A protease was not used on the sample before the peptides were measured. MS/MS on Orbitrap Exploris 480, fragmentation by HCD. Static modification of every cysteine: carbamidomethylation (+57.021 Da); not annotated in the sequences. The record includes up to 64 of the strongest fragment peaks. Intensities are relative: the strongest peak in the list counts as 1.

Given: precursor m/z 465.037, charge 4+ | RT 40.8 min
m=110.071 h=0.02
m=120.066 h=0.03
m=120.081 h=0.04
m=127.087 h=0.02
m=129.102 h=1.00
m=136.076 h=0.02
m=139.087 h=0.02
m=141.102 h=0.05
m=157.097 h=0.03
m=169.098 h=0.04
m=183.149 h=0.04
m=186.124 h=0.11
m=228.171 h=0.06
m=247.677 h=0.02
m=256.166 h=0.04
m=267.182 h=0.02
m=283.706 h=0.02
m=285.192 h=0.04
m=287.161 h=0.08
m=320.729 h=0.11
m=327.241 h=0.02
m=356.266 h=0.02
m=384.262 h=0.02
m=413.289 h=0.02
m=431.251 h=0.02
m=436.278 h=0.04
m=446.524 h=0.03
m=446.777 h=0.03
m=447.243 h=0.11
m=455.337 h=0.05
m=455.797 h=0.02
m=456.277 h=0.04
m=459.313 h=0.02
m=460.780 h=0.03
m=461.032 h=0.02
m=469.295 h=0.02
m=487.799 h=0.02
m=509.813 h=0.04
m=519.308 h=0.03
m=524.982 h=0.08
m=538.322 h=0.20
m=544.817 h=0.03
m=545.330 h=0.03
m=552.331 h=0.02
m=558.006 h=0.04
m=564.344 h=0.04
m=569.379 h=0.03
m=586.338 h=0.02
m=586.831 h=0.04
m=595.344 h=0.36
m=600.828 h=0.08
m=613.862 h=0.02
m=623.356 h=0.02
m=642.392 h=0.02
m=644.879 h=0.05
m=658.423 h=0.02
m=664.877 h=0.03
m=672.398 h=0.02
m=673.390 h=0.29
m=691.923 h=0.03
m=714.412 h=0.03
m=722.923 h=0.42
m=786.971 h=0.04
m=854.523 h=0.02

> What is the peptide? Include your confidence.
GKVKVGVNGFGRIGRLVT, probability 99%

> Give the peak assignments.
m/z 120.066: y1
m/z 120.081: imm F
m/z 129.102: int(VG-CO)
m/z 157.097: int(VG)
m/z 169.098: b2-NH3
m/z 186.124: b2
m/z 228.171: int(KV)
m/z 247.677: b5-H2O^2
m/z 256.166: int(VGV)
m/z 267.182: b3-H2O
m/z 285.192: b3
m/z 327.241: int(VKV)
m/z 356.266: int(KVK)
m/z 384.262: int(VKVG)
m/z 413.289: b4
m/z 436.278: y8^2
m/z 455.337: int(KVKV)
m/z 460.780: parent-NH3^4
m/z 461.032: parent-NH3^4 iso1
m/z 509.813: y9^2
m/z 524.982: y15^3
m/z 538.322: y10^2
m/z 558.006: y16^3
m/z 569.379: b6
m/z 586.338: y11-H2O^2
m/z 586.831: y11-NH3^2
m/z 595.344: y11^2
m/z 644.879: y12^2
m/z 658.423: y6
m/z 664.877: y13-NH3^2
m/z 673.390: y13^2
m/z 714.412: y14-NH3^2
m/z 722.923: y14^2
m/z 786.971: y15^2
m/z 854.523: y8-NH3

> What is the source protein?
Glyceraldehyde-3-phosphate dehydrogenase (GAPDH, P04406), residues 2 to 19.

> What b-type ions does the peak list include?
b2, b3, b4 and b6.